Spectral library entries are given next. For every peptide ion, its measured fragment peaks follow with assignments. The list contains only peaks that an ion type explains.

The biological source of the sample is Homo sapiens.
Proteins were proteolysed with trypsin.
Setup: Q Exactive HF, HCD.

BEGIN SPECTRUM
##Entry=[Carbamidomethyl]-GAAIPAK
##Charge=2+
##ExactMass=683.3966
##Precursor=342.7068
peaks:
70.066/100 imm(P)
84.081/26 imm(K-17)
86.097/36 imm(L/I)
87.056/19 a1
129.102/27 y1-18
130.086/10 y1-17
141.102/3 internal PA-28
147.113/22 y1
158.092/49 a2
169.097/6 internal PA
186.088/13 b2
218.151/4 y2
257.124/6 b3
297.193/4 y3-18
315.203/67 y3
428.289/7 y4
499.325/17 y5
570.365/3 y6
END SPECTRUM
Confidence: probable, 85%

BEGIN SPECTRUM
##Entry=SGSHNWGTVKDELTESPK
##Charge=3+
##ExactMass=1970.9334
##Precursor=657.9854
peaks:
147.113/32 y1
226.155/15 y2-18
244.166/66 y2
331.200/28 y3
341.157/14 a4
369.152/16 b4
483.194/25 b5
523.772/25 y9^2
561.287/26 y5
580.958/12 y15^3
581.294/20 y15^3 iso1
585.268/19 b11^2
641.271/21 b12-17^2
649.788/38 b12^2
651.983/41 parent-18^3
669.272/25 b6
674.374/23 y6
726.295/13 b7
802.403/36 y14^2
803.412/47 y7
809.335/41 b8-18
810.327/22 b8-17
827.339/35 b8
900.434/11 y8-18
908.409/26 b9-18
918.442/100 y8
926.416/34 b9
1046.547/62 y9
END SPECTRUM
Confidence: confident, 99%